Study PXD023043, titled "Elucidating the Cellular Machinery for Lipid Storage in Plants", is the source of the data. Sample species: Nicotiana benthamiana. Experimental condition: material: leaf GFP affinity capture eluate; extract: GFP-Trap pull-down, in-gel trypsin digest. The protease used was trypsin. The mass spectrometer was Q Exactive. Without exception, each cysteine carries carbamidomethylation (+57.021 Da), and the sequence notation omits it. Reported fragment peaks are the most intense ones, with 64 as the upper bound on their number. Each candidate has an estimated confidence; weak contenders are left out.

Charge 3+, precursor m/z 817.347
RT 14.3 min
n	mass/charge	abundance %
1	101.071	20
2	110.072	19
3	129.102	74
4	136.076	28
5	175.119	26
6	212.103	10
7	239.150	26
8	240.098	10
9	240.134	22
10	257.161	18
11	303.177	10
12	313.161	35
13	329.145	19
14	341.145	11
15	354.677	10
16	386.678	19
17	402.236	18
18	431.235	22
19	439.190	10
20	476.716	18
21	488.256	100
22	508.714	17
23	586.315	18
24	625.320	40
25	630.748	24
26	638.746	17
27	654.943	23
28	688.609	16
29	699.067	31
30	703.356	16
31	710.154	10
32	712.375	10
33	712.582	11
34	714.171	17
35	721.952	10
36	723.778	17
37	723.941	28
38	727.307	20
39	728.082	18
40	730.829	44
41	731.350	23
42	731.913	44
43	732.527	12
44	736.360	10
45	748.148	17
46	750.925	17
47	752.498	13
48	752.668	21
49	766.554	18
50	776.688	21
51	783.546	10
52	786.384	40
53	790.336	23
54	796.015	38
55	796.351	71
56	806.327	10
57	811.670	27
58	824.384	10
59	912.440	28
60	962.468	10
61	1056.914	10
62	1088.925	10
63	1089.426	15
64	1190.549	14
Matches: {"KQQQAQEAYDEDEDM[Oxidation]HGGAQR": 0.99}
PTMs: oxidation on M15; Calculated monoisotopic mass: 2449.0200 Da; Cleavages seen: 11 of 20; Measured neutral mass: 2449.019 Da; Order taken from the database: K1-Q2, Q3-Q6, E7-A8, Y9-D10, E11-D12, E13-D14, G18-A19
Fragment annotation: 101.07 -> imm(Q), 110.07 -> imm(H), 136.08 -> imm(Y), 175.12 -> y1, 239.15 -> b2-H2O, 240.13 -> b2-NH3, 257.16 -> b2, 303.18 -> y2, 313.16 -> y6 2+, 329.15 -> internal AQE, 354.68 -> y7-CH4SO 2+, 386.68 -> y7 2+, 431.24 -> y4, 476.72 -> y9-CH4SO 2+, 488.26 -> y5, 508.71 -> y9 2+, 625.32 -> y6, 630.75 -> y11 2+, 712.38 -> b6, 796.02 -> parent-CH4SO 3+, 796.35 -> parent-CH4SO 3+ 13C, 811.67 -> parent-NH3 3+, 824.38 -> b7-NH3, 912.44 -> b8, 1088.93 -> y19-NH3 2+, 1089.43 -> y19-NH3 2+ 13C, 1190.55 -> b10